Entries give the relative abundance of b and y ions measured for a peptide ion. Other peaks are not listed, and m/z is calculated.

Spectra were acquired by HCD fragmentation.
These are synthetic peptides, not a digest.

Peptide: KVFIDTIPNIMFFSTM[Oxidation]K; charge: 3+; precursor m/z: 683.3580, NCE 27
147.113[7] y1 | 294.148[5] y2 | 388.686[6] y6^2 | 395.196[8] y3 | 454.206[5] y7^2
457.771[3] b8^2 | 482.228[23] y4 | 488.323[4] b4 | 514.792[5] b9^2 | 571.334[21] b10^2
603.350[6] b5 | 616.296[86] y10^2 | 629.296[47] y5 | 704.398[27] b6 | 776.365[91] y6
817.482[100] b7 | 907.405[61] y7 | 1020.489[14] y8 | 1028.578[61] b9 | 1134.532[10] y9
1141.662[27] b10 | 1231.585[19] y10 | 1272.702[7] b11

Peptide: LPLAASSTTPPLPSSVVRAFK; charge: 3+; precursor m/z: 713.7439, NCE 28
147.113[5] y1 | 211.144[4] b2 | 261.163[2] y4^2 | 324.228[3] b3 | 395.265[2] b4
466.302[6] b5 | 495.790[52] y9^2 | 553.334[3] b6 | 600.859[4] y11^2 | 620.388[3] y5
649.385[100] y12^2 | 699.909[20] y13^2 | 719.456[2] y6 | 750.433[17] y14^2 | 793.949[28] y15^2
837.465[44] y16^2 | 872.983[46] y17^2 | 893.520[5] y8 | 908.502[21] y18^2 | 939.515[4] b10
990.573[32] y9 | 1200.710[5] y11 | 1297.763[13] y12

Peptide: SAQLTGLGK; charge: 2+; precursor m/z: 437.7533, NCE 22
159.076[66] b2 | 204.134[21] y2 | 238.147[3] y5^2 | 287.135[36] b3 | 317.218[3] y3
358.719[67] y7^2 | 374.240[26] y4 | 394.237[14] y8^2 | 400.219[11] b4 | 475.287[59] y5
501.267[4] b5 | 558.288[1] b6 | 588.372[100] y6 | 671.372[2] b7 | 716.430[90] y7
728.394[1] b8 | 787.467[4] y8

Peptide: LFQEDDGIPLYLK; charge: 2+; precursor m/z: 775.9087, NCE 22
147.113[20] y1 | 260.197[24] y2 | 261.160[32] b2 | 389.218[31] b3 | 518.261[15] b4
633.397[100] y5 | 645.832[59] y11^2 | 803.503[25] y7 | 918.420[34] b8 | 1033.556[35] y9
1162.599[50] y10 | 1290.658[23] y11 | 1291.620[15] b11 | 1404.705[13] b12

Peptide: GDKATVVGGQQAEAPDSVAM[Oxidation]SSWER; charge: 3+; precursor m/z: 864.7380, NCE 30
175.119[15] y1 | 304.162[6] y2 | 372.188[14] b4 | 473.235[11] b5 | 490.241[11] y3
521.270[10] b11^2 | 556.788[6] b12^2 | 572.304[24] b6 | 577.273[17] y4 | 640.782[63] y11^2
664.305[35] y5 | 671.372[27] b7 | 676.301[19] y12^2 | 785.415[7] b9 | 811.340[29] y6
882.377[64] y7 | 913.474[10] b10 | 981.446[16] y8 | 1041.532[12] b11 | 1068.478[20] y9
1112.569[9] b12 | 1183.505[15] y10 | 1241.612[14] b13 | 1280.558[100] y11 | 1312.649[24] b14
1351.595[25] y12 | 1480.637[10] y13

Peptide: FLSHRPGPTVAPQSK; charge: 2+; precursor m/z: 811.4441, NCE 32
147.113[8] y1 | 234.145[31] y2 | 261.160[6] b2 | 362.203[3] y3 | 459.256[100] y4
485.251[6] b4 | 497.267[5] b9^2 | 530.293[27] y5 | 546.801[7] b10^2 | 569.322[3] y11^2
582.320[18] b11^2 | 629.362[5] y6 | 630.846[3] b12^2 | 637.852[11] y12^2 | 641.352[36] b5
681.368[24] y13^2 | 694.875[13] b13^2 | 730.409[3] y7 | 737.910[5] y14^2 | 738.391[14] b14^2
738.405[14] b6 | 795.426[3] b7 | 827.462[3] y8 | 981.536[26] y10 | 993.526[4] b9
1092.595[19] b10 | 1137.637[11] y11 | 1163.632[73] b11 | 1361.728[11] y13 | 1388.743[9] b13

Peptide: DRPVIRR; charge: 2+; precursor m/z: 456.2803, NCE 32
175.119[81] y1 | 272.135[26] b2 | 320.716[16] y5^2 | 398.767[100] y6^2 | 640.425[34] y5
737.442[22] b6

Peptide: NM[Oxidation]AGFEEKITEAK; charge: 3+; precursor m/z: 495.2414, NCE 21
147.113[3] y1 | 218.150[14] y2 | 262.086[24] b2 | 333.123[4] b3 | 345.213[1] y6^2
347.193[1] y3 | 409.735[7] y7^2 | 448.240[3] y4 | 518.742[1] b9^2 | 537.213[1] b5
547.790[2] y9^2 | 561.324[4] y5 | 569.266[1] b10^2 | 576.301[51] y10^2 | 611.819[100] y11^2
633.787[4] b11^2 | 666.255[3] b6 | 669.306[1] b12^2 | 685.337[11] y12^2 | 689.419[1] y6
818.462[1] y7 | 923.393[1] b8 | 947.504[1] y8

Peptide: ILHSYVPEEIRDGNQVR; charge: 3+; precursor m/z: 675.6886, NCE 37
175.119[24] y1 | 227.175[2] b2 | 274.187[3] y2 | 364.234[20] b3 | 402.246[1] y3
422.723[2] y7^2 | 451.266[3] b4 | 479.265[32] y8^2 | 516.289[1] y4 | 543.786[10] y9^2
573.310[29] y5 | 608.307[2] y10^2 | 614.330[1] b5 | 656.834[43] y11^2 | 688.337[9] y6
706.368[18] y12^2 | 713.398[1] b6 | 787.900[40] y13^2 | 831.416[100] y14^2 | 899.945[18] y15^2
939.493[1] b8 | 956.487[2] y16^2 | 1312.660[2] y11

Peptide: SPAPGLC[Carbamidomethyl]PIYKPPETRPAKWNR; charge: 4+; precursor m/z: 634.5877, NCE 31
175.119[4] y1 | 185.092[38] b2 | 256.129[25] b3 | 451.246[13] y11^3 | 493.944[1] y12^3
514.791[15] y8^2 | 523.287[2] b6 | 618.344[10] y15^3 | 627.839[8] y10^2 | 671.688[12] y16^3
676.365[41] y11^2 | 683.318[3] b7 | 709.382[4] y17^3 | 728.390[13] y18^3 | 740.413[9] y12^2
754.384[2] b14^2 | 760.741[100] y19^3 | 771.426[3] y6 | 784.420[24] y20^3 | 821.944[14] y13^2
878.486[3] y14^2 | 893.455[3] b9 | 927.013[33] y15^2 | 927.527[36] y7 | 1007.028[6] y16^2
1056.518[2] b10 | 1092.081[2] y18^2

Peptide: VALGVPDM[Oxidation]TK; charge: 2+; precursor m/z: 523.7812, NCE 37
147.113[16] y1 | 171.113[48] b2 | 248.160[4] y2 | 284.197[3] b3 | 304.141[7] y5^2
341.218[13] b4 | 353.676[1] y6^2 | 395.196[14] y3 | 440.287[1] b5 | 510.223[6] y4
607.276[100] y5 | 706.344[5] y6 | 763.365[18] y7 | 876.450[7] y8 | 947.487[3] y9

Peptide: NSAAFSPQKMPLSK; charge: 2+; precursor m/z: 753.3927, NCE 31
147.113[18] y1 | 202.082[54] b2 | 234.145[52] y2 | 273.119[84] b3 | 344.156[66] b4
347.229[4] y3 | 444.282[100] y4 | 464.768[14] y8^2 | 466.235[5] b9^2 | 491.225[11] b5
508.284[11] y9^2 | 531.755[2] b10^2 | 575.322[25] y5 | 578.257[10] b6 | 580.282[4] b11^2
581.818[11] y10^2 | 617.337[30] y11^2 | 652.855[33] y12^2 | 680.340[3] b13^2 | 696.371[24] y13^2
703.417[11] y6 | 803.368[3] b8 | 831.476[2] y7 | 928.528[98] y8 | 931.463[6] b9
1015.560[71] y9 | 1062.504[34] b10 | 1159.556[3] b11 | 1162.629[48] y10 | 1233.666[33] y11
1272.641[17] b12 | 1304.703[10] y12 | 1359.673[6] b13